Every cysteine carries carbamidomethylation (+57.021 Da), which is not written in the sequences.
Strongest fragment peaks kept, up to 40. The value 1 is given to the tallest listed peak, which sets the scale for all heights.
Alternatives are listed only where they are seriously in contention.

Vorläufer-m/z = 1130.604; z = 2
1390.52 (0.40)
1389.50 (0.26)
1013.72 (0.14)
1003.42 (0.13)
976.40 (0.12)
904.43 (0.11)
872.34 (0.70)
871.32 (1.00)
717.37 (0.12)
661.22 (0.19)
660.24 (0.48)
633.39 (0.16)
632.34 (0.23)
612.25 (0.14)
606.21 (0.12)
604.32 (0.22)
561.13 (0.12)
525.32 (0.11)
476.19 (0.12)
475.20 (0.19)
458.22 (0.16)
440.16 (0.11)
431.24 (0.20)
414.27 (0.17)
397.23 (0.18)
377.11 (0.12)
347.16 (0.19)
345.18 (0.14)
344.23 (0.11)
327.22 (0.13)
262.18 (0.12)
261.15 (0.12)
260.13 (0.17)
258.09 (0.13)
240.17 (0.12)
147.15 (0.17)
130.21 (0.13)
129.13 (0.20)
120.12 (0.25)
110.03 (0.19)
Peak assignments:
147.15,y1 +K
260.13,y2 +L
347.16,y3 +S
475.20,y4 +Q
604.32,y5 +E
717.37,y6 +I
871.32,y8 +PG
414.27,b4
561.13,b5 +F
660.24,b6 +V
904.43,b8 +PF
1003.42,b9 +V
1389.50,b13
458.22,y4-NH3
397.23,b4-NH3
258.09,a2
632.34,a6
129.13,a1 or y1-H2O
120.12,Imm-F
661.22,b6 iso1
872.34,y8 iso1
Best candidate: REGAFVPFVTLGDPGIEQSLK (prob. 0.99)
Modifications: none
Elemental formula: C103H162N26O31
Calculated monoisotopic mass: 2259.1899 Da
Explained intensity: 66%
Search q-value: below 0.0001
Order not fixed by the main ion series: R1-A4, P7-F8, T10-D13, P14-G15

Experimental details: Derived from Salmonella phage SPN3US. Sample details: material: cells; medium: M9CA medium with glucose. The proteins were cleaved with trypsin. The instrument used was Orbitrap Fusion Lumos. Fragments were measured at unit resolution, so match them within 0.5 m/z.